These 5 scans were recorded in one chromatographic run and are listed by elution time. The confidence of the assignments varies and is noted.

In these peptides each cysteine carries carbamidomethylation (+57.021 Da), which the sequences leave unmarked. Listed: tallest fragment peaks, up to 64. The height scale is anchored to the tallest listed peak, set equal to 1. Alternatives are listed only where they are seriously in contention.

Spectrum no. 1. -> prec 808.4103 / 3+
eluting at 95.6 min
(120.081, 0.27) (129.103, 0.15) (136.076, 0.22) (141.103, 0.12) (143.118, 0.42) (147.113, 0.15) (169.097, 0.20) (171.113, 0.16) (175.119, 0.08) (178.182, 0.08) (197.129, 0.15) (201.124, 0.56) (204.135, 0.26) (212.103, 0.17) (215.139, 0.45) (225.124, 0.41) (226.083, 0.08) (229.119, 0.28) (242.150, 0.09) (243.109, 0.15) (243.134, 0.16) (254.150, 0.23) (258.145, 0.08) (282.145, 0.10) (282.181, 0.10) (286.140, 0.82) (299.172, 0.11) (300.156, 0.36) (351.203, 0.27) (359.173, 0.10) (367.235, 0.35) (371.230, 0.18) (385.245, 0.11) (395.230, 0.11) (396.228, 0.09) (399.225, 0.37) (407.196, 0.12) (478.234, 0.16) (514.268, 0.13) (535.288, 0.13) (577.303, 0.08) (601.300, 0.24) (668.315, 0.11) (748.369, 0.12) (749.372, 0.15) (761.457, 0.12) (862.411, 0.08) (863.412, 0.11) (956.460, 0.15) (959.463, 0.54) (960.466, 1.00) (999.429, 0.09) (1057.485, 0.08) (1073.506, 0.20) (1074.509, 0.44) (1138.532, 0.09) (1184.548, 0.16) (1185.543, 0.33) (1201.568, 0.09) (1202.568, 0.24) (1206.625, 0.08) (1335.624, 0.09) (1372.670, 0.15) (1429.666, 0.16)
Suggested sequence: DIGLIPAINSPGHMDAMLVAMEK
Conf.: high
Chemical formula: C105H175N27O32S3
Theoretical neutral mass: 2422.2059 Da
Peaks accounted for:
(120.081, 0.27) [?] (129.103, 0.15) [y1-H2O+] (136.076, 0.22) [?] (141.103, 0.12) [?] (143.118, 0.42) [?] (147.113, 0.15) [y1+] (169.097, 0.20) [?] (171.113, 0.16) [?] (175.119, 0.08) [?] (178.182, 0.08) [?] (197.129, 0.15) [?] (201.124, 0.56) [a2+] (204.135, 0.26) [?] (212.103, 0.17) [?] (215.139, 0.45) [?] (225.124, 0.41) [?] (226.083, 0.08) [?] (229.119, 0.28) [b2+] (242.150, 0.09) [?] (243.109, 0.15) [?] (243.134, 0.16) [?] (254.150, 0.23) [?] (258.145, 0.08) [a3+] (282.145, 0.10) [?] (282.181, 0.10) [internal-IPA] (286.140, 0.82) [b3+] (299.172, 0.11) [internal-AIN] (300.156, 0.36) [?] (351.203, 0.27) [?] (359.173, 0.10) [?] (367.235, 0.35) [?] (371.230, 0.18) [a4+] (385.245, 0.11) [?] (395.230, 0.11) [?] (396.228, 0.09) [internal-PAIN] (399.225, 0.37) [b4+] (407.196, 0.12) [y3+] (478.234, 0.16) [y4+] (514.268, 0.13) [?] (535.288, 0.13) [?] (577.303, 0.08) [y5+] (601.300, 0.24) [?] (668.315, 0.11) [?] (748.369, 0.12) [?] (749.372, 0.15) [?] (761.457, 0.12) [?] (862.411, 0.08) [?] (863.412, 0.11) [y16-H2O++] (956.460, 0.15) [y18++] (959.463, 0.54) [?] (960.466, 1.00) [?] (999.429, 0.09) [?] (1057.485, 0.08) [?] (1073.506, 0.20) [?] (1074.509, 0.44) [?] (1138.532, 0.09) [y10+] (1184.548, 0.16) [?] (1185.543, 0.33) [?] (1201.568, 0.09) [?] (1202.568, 0.24) [?] (1206.625, 0.08) [?] (1335.624, 0.09) [?] (1372.670, 0.15) [?] (1429.666, 0.16) [y13+]
Probable co-eluting peptide: ELGIQNPNFSYFGK/2 at m/z 807.41, with 204.135 y2+, 243.134 b2+, 300.156 b3+, 351.203 y3+, 514.268 y4+, 601.300 y5+, 748.369 y6+, 862.411 y7+, 959.463 y8+, 1073.506 y9+, 1201.568 y10+

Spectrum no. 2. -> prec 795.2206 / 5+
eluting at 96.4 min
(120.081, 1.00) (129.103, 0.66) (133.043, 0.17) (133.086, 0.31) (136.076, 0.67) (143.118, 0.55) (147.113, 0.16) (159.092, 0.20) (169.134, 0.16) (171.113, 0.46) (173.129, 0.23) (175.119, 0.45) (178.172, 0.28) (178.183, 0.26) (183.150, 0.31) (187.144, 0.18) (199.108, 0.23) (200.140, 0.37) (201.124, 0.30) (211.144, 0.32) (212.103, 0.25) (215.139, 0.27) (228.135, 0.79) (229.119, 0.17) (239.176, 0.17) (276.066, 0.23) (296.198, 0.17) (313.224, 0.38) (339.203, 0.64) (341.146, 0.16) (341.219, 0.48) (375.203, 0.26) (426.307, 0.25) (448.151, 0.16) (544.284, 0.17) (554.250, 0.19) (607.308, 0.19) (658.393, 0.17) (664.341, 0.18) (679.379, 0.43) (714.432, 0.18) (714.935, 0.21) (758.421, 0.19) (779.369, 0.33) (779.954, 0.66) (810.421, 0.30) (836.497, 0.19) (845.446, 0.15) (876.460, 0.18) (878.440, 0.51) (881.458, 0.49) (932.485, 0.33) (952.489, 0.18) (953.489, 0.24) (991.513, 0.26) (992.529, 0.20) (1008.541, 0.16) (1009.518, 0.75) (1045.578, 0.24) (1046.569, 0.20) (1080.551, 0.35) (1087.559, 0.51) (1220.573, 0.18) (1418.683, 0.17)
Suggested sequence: GIGLIPTVNSPGHMDAILNAMKELGIQNPNFSYFGKK
Conf.: low
Peaks accounted for:
(120.081, 1.00) [imm. F] (129.103, 0.66) [y1-H2O+] (133.043, 0.17) [?] (133.086, 0.31) [?] (136.076, 0.67) [imm. Y] (143.118, 0.55) [a2+] (147.113, 0.16) [y1+] (159.092, 0.20) [?] (169.134, 0.16) [?] (171.113, 0.46) [b2+] (173.129, 0.23) [?] (175.119, 0.45) [?] (178.172, 0.28) [?] (178.183, 0.26) [?] (183.150, 0.31) [?] (187.144, 0.18) [?] (199.108, 0.23) [?] (200.140, 0.37) [a3+] (201.124, 0.30) [?] (211.144, 0.32) [?] (212.103, 0.25) [?] (215.139, 0.27) [?] (228.135, 0.79) [b3+] (229.119, 0.17) [?] (239.176, 0.17) [?] (276.066, 0.23) [?] (296.198, 0.17) [?] (313.224, 0.38) [a4+] (339.203, 0.64) [?] (341.146, 0.16) [?] (341.219, 0.48) [b4+] (375.203, 0.26) [?] (426.307, 0.25) [?] (448.151, 0.16) [?] (544.284, 0.17) [y9++] (554.250, 0.19) [?] (607.308, 0.19) [?] (658.393, 0.17) [?] (664.341, 0.18) [?] (679.379, 0.43) [?] (714.432, 0.18) [?] (714.935, 0.21) [?] (758.421, 0.19) [?] (779.369, 0.33) [?] (779.954, 0.66) [?] (810.421, 0.30) [?] (836.497, 0.19) [?] (845.446, 0.15) [?] (876.460, 0.18) [y7+] (878.440, 0.51) [?] (881.458, 0.49) [?] (932.485, 0.33) [?] (952.489, 0.18) [?] (953.489, 0.24) [?] (991.513, 0.26) [?] (992.529, 0.20) [?] (1008.541, 0.16) [?] (1009.518, 0.75) [?] (1045.578, 0.24) [?] (1046.569, 0.20) [?] (1080.551, 0.35) [?] (1087.559, 0.51) [y9+] (1220.573, 0.18) [?] (1418.683, 0.17) [?]

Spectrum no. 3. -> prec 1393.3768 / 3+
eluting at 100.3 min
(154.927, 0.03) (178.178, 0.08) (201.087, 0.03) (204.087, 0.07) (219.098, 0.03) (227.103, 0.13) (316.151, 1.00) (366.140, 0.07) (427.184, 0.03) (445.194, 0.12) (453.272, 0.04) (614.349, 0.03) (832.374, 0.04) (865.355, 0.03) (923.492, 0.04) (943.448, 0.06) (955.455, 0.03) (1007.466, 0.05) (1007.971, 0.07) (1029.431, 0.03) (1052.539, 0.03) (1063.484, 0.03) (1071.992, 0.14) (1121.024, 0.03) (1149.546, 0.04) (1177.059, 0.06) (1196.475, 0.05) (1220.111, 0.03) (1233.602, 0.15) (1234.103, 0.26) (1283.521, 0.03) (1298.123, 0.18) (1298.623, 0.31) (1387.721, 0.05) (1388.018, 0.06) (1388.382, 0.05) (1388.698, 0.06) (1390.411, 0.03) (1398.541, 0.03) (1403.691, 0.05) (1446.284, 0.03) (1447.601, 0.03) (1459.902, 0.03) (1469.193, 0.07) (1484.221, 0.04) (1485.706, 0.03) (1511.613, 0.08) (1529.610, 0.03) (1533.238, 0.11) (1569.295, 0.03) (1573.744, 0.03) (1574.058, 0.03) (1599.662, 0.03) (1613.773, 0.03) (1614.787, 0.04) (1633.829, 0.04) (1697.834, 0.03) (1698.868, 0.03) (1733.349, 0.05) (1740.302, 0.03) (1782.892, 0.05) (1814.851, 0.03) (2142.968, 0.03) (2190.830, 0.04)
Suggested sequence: TLVNSVVAQEAVTQIVEVGTM[Oxidation]VTHVGDENGQAAIAEEKPK
Conf.: low
Peaks accounted for:
(154.927, 0.03) [?] (178.178, 0.08) [?] (201.087, 0.03) [?] (204.087, 0.07) [?] (219.098, 0.03) [?] (227.103, 0.13) [?] (316.151, 1.00) [?] (366.140, 0.07) [?] (427.184, 0.03) [?] (445.194, 0.12) [?] (453.272, 0.04) [?] (614.349, 0.03) [b6+] (832.374, 0.04) [?] (865.355, 0.03) [?] (923.492, 0.04) [?] (943.448, 0.06) [?] (955.455, 0.03) [?] (1007.466, 0.05) [?] (1007.971, 0.07) [?] (1029.431, 0.03) [?] (1052.539, 0.03) [?] (1063.484, 0.03) [?] (1071.992, 0.14) [?] (1121.024, 0.03) [y21++] (1149.546, 0.04) [y22++] (1177.059, 0.06) [?] (1196.475, 0.05) [?] (1220.111, 0.03) [?] (1233.602, 0.15) [?] (1234.103, 0.26) [?] (1283.521, 0.03) [?] (1298.123, 0.18) [?] (1298.623, 0.31) [?] (1387.721, 0.05) [precursor-NH3+++] (1388.018, 0.06) [?] (1388.382, 0.05) [?] (1388.698, 0.06) [b27-H2O++] (1390.411, 0.03) [?] (1398.541, 0.03) [?] (1403.691, 0.05) [?] (1446.284, 0.03) [?] (1447.601, 0.03) [?] (1459.902, 0.03) [?] (1469.193, 0.07) [?] (1484.221, 0.04) [y28++] (1485.706, 0.03) [?] (1511.613, 0.08) [?] (1529.610, 0.03) [?] (1533.238, 0.11) [?] (1569.295, 0.03) [y30++] (1573.744, 0.03) [?] (1574.058, 0.03) [?] (1599.662, 0.03) [?] (1613.773, 0.03) [?] (1614.787, 0.04) [?] (1633.829, 0.04) [y31++] (1697.834, 0.03) [y32++] (1698.868, 0.03) [?] (1733.349, 0.05) [y33++] (1740.302, 0.03) [?] (1782.892, 0.05) [y34++] (1814.851, 0.03) [?] (2142.968, 0.03) [?] (2190.830, 0.04) [?]

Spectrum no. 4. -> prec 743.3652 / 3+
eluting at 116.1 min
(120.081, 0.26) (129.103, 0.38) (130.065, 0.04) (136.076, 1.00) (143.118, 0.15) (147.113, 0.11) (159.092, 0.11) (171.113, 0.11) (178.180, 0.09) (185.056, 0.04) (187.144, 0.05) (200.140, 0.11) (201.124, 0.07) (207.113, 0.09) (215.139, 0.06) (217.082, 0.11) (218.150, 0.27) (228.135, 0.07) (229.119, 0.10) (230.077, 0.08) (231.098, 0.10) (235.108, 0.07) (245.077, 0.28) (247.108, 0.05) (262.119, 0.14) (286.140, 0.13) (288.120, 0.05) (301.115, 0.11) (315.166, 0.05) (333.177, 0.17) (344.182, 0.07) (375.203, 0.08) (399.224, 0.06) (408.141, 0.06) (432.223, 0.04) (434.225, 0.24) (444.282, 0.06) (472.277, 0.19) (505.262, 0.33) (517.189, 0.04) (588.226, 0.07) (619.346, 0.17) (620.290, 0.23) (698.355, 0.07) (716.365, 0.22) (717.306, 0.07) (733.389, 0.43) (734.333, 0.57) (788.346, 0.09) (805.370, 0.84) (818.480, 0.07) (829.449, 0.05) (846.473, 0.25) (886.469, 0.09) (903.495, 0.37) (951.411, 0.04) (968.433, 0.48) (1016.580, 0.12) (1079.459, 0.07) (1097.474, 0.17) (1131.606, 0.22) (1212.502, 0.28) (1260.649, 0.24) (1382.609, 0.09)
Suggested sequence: KTEIFNIGLDEYANDATDAK
Conf.: very high
Chemical formula: C97H150N24O36
Theoretical neutral mass: 2227.0645 Da
Peaks accounted for:
(120.081, 0.26) [imm. F] (129.103, 0.38) [y1-H2O+] (130.065, 0.04) [?] (136.076, 1.00) [imm. Y] (143.118, 0.15) [internal-IG-CO] (147.113, 0.11) [y1+] (159.092, 0.11) [?] (171.113, 0.11) [internal-IG] (178.180, 0.09) [?] (185.056, 0.04) [?] (187.144, 0.05) [?] (200.140, 0.11) [y2-H2O+] (201.124, 0.07) [y2-NH3+] (207.113, 0.09) [internal-YA-CO] (215.139, 0.06) [?] (217.082, 0.11) [internal-TD] (218.150, 0.27) [y2+] (228.135, 0.07) [internal-NI] (229.119, 0.10) [internal-LD] (230.077, 0.08) [internal-ND] (231.098, 0.10) [internal-TE] (235.108, 0.07) [internal-YA] (245.077, 0.28) [internal-DE] (247.108, 0.05) [?] (262.119, 0.14) [internal-FN] (286.140, 0.13) [internal-GLD] (288.120, 0.05) [internal-DAT] (301.115, 0.11) [internal-AND] (315.166, 0.05) [y3-H2O+] (333.177, 0.17) [y3+] (344.182, 0.07) [internal-TEI] (375.203, 0.08) [internal-IFN] (399.224, 0.06) [internal-IGLD] (408.141, 0.06) [internal-DEY] (432.223, 0.04) [internal-FNIG] (434.225, 0.24) [y4+] (444.282, 0.06) [a4+] (472.277, 0.19) [b4+] (505.262, 0.33) [y5+] (517.189, 0.04) [?] (588.226, 0.07) [?] (619.346, 0.17) [b5+] (620.290, 0.23) [y6+] (698.355, 0.07) [?] (716.365, 0.22) [b6-NH3+] (717.306, 0.07) [y7-NH3+] (733.389, 0.43) [b6+] (734.333, 0.57) [y7+] (788.346, 0.09) [y8-NH3+] (805.370, 0.84) [y8+] (818.480, 0.07) [a7+] (829.449, 0.05) [b7-NH3+] (846.473, 0.25) [b7+] (886.469, 0.09) [b8-NH3+] (903.495, 0.37) [b8+] (951.411, 0.04) [y9-NH3+] (968.433, 0.48) [y9+] (1016.580, 0.12) [b9+] (1079.459, 0.07) [y10-H2O+] (1097.474, 0.17) [y10+] (1131.606, 0.22) [b10+] (1212.502, 0.28) [y11+] (1260.649, 0.24) [b11+] (1382.609, 0.09) [y13+]

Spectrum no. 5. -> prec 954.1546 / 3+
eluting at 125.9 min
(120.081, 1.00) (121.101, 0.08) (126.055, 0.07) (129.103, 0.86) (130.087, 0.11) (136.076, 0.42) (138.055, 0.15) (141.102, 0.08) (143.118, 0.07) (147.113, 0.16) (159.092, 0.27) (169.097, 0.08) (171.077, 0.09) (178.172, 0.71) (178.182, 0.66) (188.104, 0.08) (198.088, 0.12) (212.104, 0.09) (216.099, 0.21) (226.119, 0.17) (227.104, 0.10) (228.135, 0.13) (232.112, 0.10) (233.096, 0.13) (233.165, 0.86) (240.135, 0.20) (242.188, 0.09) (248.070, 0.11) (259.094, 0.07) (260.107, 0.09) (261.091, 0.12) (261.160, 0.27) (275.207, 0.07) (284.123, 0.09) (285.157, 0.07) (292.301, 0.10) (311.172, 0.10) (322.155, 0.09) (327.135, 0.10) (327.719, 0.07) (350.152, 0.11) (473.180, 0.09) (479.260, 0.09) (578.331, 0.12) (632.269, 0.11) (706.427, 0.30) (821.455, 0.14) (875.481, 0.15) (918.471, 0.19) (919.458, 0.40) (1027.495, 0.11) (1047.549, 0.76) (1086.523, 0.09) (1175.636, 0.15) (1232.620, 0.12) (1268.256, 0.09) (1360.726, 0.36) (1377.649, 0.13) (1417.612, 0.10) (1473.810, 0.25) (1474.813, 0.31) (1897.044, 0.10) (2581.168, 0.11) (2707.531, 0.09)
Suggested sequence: FLNTNGDWYYILGQKPEDGGGFLKK
Conf.: high
Chemical formula: C134H194N32O38
Theoretical neutral mass: 2859.4232 Da
Peaks accounted for:
(120.081, 1.00) [imm. F] (121.101, 0.08) [?] (126.055, 0.07) [?] (129.103, 0.86) [y1-H2O+] (130.087, 0.11) [y1-NH3+] (136.076, 0.42) [imm. Y] (138.055, 0.15) [?] (141.102, 0.08) [?] (143.118, 0.07) [?] (147.113, 0.16) [y1+] (159.092, 0.27) [imm. W] (169.097, 0.08) [?] (171.077, 0.09) [?] (178.172, 0.71) [?] (178.182, 0.66) [?] (188.104, 0.08) [internal-NT-CO] (198.088, 0.12) [internal-NT-H2O] (212.104, 0.09) [?] (216.099, 0.21) [internal-NT] (226.119, 0.17) [?] (227.104, 0.10) [internal-PE] (228.135, 0.13) [internal-LN] (232.112, 0.10) [?] (233.096, 0.13) [?] (233.165, 0.86) [a2+] (240.135, 0.20) [?] (242.188, 0.09) [internal-LK] (248.070, 0.11) [?] (259.094, 0.07) [?] (260.107, 0.09) [?] (261.091, 0.12) [?] (261.160, 0.27) [b2+] (275.207, 0.07) [y2+] (284.123, 0.09) [?] (285.157, 0.07) [?] (292.301, 0.10) [?] (311.172, 0.10) [?] (322.155, 0.09) [internal-WY-CO] (327.135, 0.10) [internal-YY] (327.719, 0.07) [?] (350.152, 0.11) [internal-WY] (473.180, 0.09) [internal-NGDW] (479.260, 0.09) [?] (578.331, 0.12) [?] (632.269, 0.11) [?] (706.427, 0.30) [y7+] (821.455, 0.14) [y8+] (875.481, 0.15) [y16++] (918.471, 0.19) [?] (919.458, 0.40) [?] (1027.495, 0.11) [?] (1047.549, 0.76) [y10+] (1086.523, 0.09) [?] (1175.636, 0.15) [y11+] (1232.620, 0.12) [?] (1268.256, 0.09) [?] (1360.726, 0.36) [y13+] (1377.649, 0.13) [?] (1417.612, 0.10) [?] (1473.810, 0.25) [y14+] (1474.813, 0.31) [y14+ isotope] (1897.044, 0.10) [?] (2581.168, 0.11) [?] (2707.531, 0.09) [?]

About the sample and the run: Proteolysis was carried out with trypsin. The measurements used Orbitrap Fusion Lumos as the mass spectrometer and HCD for fragmentation.